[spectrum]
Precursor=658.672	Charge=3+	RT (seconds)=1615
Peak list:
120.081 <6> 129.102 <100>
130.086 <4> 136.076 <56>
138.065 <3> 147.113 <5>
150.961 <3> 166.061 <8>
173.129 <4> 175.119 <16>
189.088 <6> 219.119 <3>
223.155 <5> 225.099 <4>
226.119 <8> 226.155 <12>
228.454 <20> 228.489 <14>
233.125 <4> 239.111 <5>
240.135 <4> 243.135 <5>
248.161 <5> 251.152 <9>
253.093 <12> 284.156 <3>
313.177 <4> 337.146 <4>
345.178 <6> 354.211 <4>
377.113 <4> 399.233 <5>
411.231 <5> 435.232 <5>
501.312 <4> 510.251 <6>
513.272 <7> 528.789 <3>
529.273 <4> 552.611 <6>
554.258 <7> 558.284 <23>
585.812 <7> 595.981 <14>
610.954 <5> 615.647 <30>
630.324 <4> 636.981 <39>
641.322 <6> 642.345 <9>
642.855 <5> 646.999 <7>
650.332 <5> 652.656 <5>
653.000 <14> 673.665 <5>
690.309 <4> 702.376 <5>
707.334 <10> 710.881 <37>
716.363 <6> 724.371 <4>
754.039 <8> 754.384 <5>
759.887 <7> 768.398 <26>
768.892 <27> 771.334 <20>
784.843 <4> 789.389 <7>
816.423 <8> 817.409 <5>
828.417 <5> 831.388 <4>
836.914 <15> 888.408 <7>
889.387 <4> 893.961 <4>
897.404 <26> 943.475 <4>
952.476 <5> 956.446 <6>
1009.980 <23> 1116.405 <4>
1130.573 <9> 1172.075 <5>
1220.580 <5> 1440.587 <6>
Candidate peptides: {"STLHDHLNLHSGARPYR": "confident, 99%"}
Modifications: none
Elemental formula: C85H132N30O25
Cleavages seen: 10 of 16
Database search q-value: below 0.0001
Protein match: Zinc finger and BTB domain-containing protein 12 (ZBTB12, Q9Y330)
Position in protein: 400-416
Order taken from the database: S1-T2, H10-R14, P15-Y16
Assignments:
y1 175.12
y3 435.23
y8 943.48
y9++ 528.79
y10++ 585.81
y11++ 642.35
y12++ 710.88
y13++ 768.40
y14++ 836.91
y14+++ 558.28
y15+++ 595.98
b2 189.09
b5 554.26
y6-NH3 702.38
y7-NH3 789.39
y13-NH3++ 759.89
y14-NH3++ 828.42
b3-H2O 284.16
p-NH3+++ 653.00
Imm-Y 136.08
y13++ iso1 768.89

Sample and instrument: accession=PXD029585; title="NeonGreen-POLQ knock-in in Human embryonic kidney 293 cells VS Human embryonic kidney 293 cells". Material from Homo sapiens was analysed. Conditions of this sample: strain: HEK-293T; material: nuclear extract; extract: mNeonGreen-Trap immunoprecipitation. Cleaved with trypsin. Recorded with HCD fragmentation (instrument: Orbitrap Exploris 480).